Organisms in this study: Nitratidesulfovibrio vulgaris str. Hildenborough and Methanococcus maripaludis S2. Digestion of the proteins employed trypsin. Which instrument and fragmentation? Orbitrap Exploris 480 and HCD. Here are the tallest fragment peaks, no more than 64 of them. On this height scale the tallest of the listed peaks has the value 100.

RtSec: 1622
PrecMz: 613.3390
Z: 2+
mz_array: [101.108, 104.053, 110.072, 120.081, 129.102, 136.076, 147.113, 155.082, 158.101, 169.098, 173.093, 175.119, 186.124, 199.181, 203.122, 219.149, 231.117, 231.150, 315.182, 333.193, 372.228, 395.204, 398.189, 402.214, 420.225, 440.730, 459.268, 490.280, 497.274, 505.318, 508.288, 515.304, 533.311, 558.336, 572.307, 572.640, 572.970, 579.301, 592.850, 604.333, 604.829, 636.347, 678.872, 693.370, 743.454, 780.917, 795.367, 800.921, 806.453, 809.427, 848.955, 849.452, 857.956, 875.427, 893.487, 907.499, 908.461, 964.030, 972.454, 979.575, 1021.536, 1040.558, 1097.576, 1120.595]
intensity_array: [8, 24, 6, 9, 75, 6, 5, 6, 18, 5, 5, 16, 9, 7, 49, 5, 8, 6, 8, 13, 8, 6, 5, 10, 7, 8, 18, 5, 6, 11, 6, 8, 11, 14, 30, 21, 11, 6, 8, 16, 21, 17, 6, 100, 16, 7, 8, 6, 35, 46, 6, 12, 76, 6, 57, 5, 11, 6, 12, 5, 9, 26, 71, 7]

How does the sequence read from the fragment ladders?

The 2+ precursor ion, m/z 613.3390, has neutral mass 1224.663 Da.

Stepping through the y ions from the C-terminus, beginning from water plus a proton (19.018):
y1 175.119: +156.101 = R
y3 395.204: +220.085 = a gap that may be G + Y (this step gives no order)
y4 508.288: +113.084 = L/I
y(n) 636.347: +128.059 = a gap that may be Q, or A + G (this step gives no order)
y(n) 693.370: +57.023 = G
y(n) 806.453: +113.083 = L/I
y(n) 893.487: +87.034 = S
y(n) 1040.558: +147.071 = F
y(n) 1097.576: +57.018 = G
From the last y ion up to MH+: 128.09 = K

We read the b series from the N-terminus, starting from a proton (1.007):
b2 186.124: +185.117 = a gap that may be G + K (this step gives no order)
b3 333.193: +147.069 = F
b4 420.225: +87.032 = S
b5 533.311: +113.086 = L/I

Putting the steps together: KGFSLG[128.059 Da]L[220.085 Da]R. This is not a full sequence. Leu and Ile weigh the same, so both are written L.

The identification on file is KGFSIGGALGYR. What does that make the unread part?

GA accounts for the 128.059 gap (calc. 128.059).
GY accounts for the 220.085 gap (calc. 220.085).
Total: 1224.662 Da calculated, 1224.663 Da from the precursor.

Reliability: high, 99%
Peak annotations: 693.370 = y7+, 1097.576 = y11+, 893.487 = y9+, 806.453 = y8+, 1040.558 = y10+, 604.829 = precursor-NH3++, 636.347 = y6+, 604.333 = precursor-H2O++, 175.119 = y1+, 333.193 = b3+, 505.318 = a5+, 533.311 = b5+, 402.214 = b4-H2O+, 120.081 = imm. F, 186.124 = b2+, 515.304 = b5-H2O+, 101.108 = a1+, 315.182 = b3-H2O+, 420.225 = b4+, 395.204 = y3+, 136.076 = imm. Y, 508.288 = y4+, 169.098 = b2-NH3+, 490.280 = y4-H2O+